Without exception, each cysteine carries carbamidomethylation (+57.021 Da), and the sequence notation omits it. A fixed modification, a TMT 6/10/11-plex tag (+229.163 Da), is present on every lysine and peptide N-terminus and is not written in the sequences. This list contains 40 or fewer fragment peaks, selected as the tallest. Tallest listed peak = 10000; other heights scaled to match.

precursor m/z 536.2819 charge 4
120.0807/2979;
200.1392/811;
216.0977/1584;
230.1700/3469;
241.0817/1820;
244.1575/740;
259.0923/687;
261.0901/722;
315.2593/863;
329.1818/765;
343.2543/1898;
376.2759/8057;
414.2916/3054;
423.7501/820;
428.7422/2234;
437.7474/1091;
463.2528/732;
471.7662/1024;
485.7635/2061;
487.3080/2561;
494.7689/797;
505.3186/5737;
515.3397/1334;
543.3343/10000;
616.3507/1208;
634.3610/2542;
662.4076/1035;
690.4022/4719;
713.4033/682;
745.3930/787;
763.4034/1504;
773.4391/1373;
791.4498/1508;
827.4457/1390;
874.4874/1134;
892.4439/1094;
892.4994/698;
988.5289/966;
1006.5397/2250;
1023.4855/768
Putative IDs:
* IAEFTTNLMEEEEK (prob. 99%)
Chemical formula: C88[13C]8H154N18[15N]2O32S; Calculated mass: 2141.0968 Da; Precursor mass error: +0.8 ppm; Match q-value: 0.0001; Measured neutral mass: 2141.098 Da; Order not shown by the fragments: none
Peaks accounted for:
543.3343	b3
376.2759	y1
505.3186	y2
690.4022	b4
230.1700	cleaved tag
414.2916	b2
120.0807	imm(F)
487.3080	y2-H2O
634.3610	y3
1006.5397	b7
343.2543	b1
241.0817	int(EE-H2O)
216.0977	int(TN)
791.4498	b5
763.4034	y4
773.4391	b5-H2O
515.3397	a3
616.3507	y3-H2O
874.4874	b6-H2O
892.4439	y5
662.4076	a4
988.5289	b7-H2O
315.2593	a1
745.3930	y4-H2O
1023.4855	y6
329.1818	int(TNL)
244.1575	y2-H2O++
261.0901	int(ME)
892.4994	b6
259.0923	int(EE)

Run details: The sample comes from Sus scrofa domesticus. Sample details: material: lung tissue; tmt mix: control and hydrogen sulfide inhalation lung samples; fraction: fraction 4. The protein sample was treated with trypsin for digestion. How were the spectra acquired? On Orbitrap Fusion Lumos, using HCD.